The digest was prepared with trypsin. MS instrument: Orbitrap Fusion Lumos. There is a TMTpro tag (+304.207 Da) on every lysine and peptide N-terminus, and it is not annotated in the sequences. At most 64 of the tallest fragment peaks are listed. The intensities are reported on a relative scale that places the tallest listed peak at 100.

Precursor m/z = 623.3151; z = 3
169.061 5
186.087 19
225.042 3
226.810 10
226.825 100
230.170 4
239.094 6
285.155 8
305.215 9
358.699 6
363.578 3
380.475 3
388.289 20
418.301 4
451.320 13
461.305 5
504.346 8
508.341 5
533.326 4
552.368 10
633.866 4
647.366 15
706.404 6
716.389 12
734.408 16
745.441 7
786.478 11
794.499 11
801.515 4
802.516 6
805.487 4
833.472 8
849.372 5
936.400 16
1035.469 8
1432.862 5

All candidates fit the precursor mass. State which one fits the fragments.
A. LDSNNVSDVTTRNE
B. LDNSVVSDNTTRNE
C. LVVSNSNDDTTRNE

Option: B; peptide: LDNSVVSDNTTRNE. Counting the matched b and y ions gives 3 for A, 8 for B and 1 for C.

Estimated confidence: confident, 99%
Interpreted peaks: {"b(4)+": 734.408, "y(8)+": 936.400, "b(3)+": 647.366, "b(4)-H2O+": 716.389, "cleaved tag": 305.215, "y(9)+": 1035.469, "b(5)+": 833.472, "a(4)+": 706.404, "y(7)+": 849.372, "b(1)+": 418.301, "b(2)+": 533.326}